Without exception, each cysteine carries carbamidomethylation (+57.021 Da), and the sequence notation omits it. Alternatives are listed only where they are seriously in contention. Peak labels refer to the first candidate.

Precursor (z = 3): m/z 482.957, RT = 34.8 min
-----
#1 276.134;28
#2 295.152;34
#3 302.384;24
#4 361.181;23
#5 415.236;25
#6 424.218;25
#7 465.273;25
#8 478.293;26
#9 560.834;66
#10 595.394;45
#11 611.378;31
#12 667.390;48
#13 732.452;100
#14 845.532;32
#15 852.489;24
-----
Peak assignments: y5 at 595.394, y6 +H at 732.452, y7 +I at 845.532, y9^2+ +FQ at 560.834, y11^2+ +NV at 667.390, int FQ at 276.134
Leading candidate: LNVFQIHLPPLR (strong, 90%)
Theoretical neutral mass: 1445.8507 Da
Explained intensity: 57%
Order not shown by the fragments: N2-V3, F4-Q5, L8-R12

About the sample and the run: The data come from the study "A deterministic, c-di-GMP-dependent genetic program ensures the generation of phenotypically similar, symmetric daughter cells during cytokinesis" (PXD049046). The sample was obtained from Myxococcus xanthus. Recorded for this sample: material: cells; treatment: biotin 100 µM and cephalexin 35 µg/ml; time: 4 h; medium: 1% CTT liquid medium; extract: streptavidin enrichment of biotinylated proteins, on-bead tryptic digest. The peptides result from digestion with trypsin. The spectra come from Orbitrap Exploris 480, and fragmentation was by HCD.